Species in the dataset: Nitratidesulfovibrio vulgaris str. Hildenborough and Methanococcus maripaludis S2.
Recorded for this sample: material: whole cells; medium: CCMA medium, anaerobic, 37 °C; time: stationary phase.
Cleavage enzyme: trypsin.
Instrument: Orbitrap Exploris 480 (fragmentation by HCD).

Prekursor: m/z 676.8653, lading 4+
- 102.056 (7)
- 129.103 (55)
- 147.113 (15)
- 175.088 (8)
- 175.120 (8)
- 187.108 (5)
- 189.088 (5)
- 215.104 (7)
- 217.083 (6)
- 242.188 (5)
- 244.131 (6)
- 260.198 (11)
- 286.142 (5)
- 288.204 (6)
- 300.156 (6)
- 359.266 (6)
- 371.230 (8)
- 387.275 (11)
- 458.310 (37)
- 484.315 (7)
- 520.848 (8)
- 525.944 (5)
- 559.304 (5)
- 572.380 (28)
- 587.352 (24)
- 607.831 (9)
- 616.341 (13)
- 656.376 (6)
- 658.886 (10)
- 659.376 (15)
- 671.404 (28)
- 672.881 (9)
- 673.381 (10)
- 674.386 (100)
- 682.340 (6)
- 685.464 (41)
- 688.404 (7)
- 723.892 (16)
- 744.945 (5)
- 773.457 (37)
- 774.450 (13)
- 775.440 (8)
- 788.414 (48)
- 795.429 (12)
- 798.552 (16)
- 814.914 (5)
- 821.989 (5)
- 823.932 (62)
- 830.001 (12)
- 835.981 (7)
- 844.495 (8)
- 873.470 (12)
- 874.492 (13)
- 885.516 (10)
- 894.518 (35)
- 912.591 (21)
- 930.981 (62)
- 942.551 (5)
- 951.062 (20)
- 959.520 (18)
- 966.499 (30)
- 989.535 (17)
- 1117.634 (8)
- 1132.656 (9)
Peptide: LADVLHERVVGQEEAVDAVSEAVLR (99%)
Monoisotopic mass: 2703.4192 Da
Mass error: +4.8 ppm
Matched intensity: 52%
Bond coverage: 15 of 24
Measured neutral mass: 2703.432 Da
Residues whose order the peaks leave open: L1-D3, V4-V10, G11-Q12
Assignments: 674.386 y6, 823.932 b15++, 930.981 b17++, 788.414 b14++, 773.457 y7, 458.310 y4, 966.499 b18++, 587.352 y5, 959.520 y9, 723.892 b13++, 659.376 b12++, 873.470 b16++, 387.275 y3, 1132.656 b10, 175.120 y1, 844.495 y8, 215.104 internal DV, 102.056 E immonium, 217.083 internal SE, 288.204 y2, 656.376 y6-H2O, 300.156 b3, 286.142 internal ADV, 187.108 internal VS, 525.944 b14+++, 189.088 internal SE-CO
Further peaks fit a co-eluting peptide: KLELGFSVDKNILGGVVLK, 3+, precursor 677.08. Ions: 147.113 y1, 242.188 b2, 260.198 y2, 359.266 y3, 371.230 b3, 484.315 b4, 572.380 y6, 685.464 y7, 688.404 b6, 775.440 b7, 798.552 y8, 912.591 y9, 989.535 b9, 1117.634 b10